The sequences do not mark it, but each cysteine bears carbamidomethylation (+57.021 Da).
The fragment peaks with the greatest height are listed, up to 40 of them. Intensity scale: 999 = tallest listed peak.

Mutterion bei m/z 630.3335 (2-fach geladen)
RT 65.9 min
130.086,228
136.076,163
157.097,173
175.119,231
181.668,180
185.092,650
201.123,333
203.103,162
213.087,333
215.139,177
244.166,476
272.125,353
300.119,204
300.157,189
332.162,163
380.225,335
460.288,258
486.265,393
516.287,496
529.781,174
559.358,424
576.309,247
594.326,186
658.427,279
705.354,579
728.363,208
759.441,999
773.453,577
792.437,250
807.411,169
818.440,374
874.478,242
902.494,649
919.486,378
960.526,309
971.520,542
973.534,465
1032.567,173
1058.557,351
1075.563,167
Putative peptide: GGATAEDVVTLAR
Confidence: confident
Elemental formula: C52H90N16O20
Theoretical neutral mass: 1258.6517 Da
Share of listed intensity explained: 22%
Bond coverage: 7 of 12
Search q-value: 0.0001
Protein: UDP-N-acetylenolpyruvoylglucosamine reductase (murB, P9WJL9)
Location: 332-344
Order not fixed by the main ion series: G1-T4, T10-A12
Ion assignments: y1 (175.119); y4 (460.288); y5 (559.358); y6 (658.427); y7 (773.453); y8 (902.494); y9 (973.534)

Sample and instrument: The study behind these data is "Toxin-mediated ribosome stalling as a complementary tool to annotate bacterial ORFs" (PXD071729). The biological material was derived from Mycobacterium tuberculosis H37Rv. The sample was digested using trypsin. Source instrument: Orbitrap Eclipse.